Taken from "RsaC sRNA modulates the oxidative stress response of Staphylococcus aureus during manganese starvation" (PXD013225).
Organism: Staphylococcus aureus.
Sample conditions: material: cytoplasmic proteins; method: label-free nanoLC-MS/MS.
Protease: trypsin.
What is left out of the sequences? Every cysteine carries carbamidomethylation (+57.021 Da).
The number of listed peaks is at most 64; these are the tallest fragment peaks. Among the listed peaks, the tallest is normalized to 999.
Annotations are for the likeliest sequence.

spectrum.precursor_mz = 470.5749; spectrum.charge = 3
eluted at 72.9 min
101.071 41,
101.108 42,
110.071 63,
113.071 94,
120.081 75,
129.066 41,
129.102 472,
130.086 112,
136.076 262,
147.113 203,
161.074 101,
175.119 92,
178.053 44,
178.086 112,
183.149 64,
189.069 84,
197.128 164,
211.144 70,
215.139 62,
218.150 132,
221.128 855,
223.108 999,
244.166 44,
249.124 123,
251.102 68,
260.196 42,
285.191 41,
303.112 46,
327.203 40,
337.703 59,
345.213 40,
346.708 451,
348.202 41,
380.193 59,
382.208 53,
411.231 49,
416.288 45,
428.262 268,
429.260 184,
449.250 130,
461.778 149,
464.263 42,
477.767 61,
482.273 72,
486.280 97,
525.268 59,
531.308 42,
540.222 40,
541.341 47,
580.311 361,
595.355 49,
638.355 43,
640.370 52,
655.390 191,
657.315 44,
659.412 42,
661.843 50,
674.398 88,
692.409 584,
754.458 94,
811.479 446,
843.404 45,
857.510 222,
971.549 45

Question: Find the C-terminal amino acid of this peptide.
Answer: K (lysine).

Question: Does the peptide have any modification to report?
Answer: No modifications to list.

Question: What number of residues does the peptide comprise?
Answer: Residues: 13.

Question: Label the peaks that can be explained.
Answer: 223.108 = a2, 129.102 = y1-H2O, 580.311 = y11²⁺, 136.076 = imm. Y, 857.510 = y8, 147.113 = y1, 429.260 = y8²⁺, 218.150 = y2, 130.086 = y1-NH3, 486.280 = y9²⁺, 251.102 = b2, 477.767 = y9-NH3²⁺, 640.370 = int. PTKDVV, 661.843 = y12²⁺, 303.112 = int. GMN, 416.288 = y4, 971.549 = y9, 101.108 = imm. K, 659.412 = y6, 327.203 = int. PTK

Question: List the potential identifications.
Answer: SYGMNPTKDVVAK, probability 0.99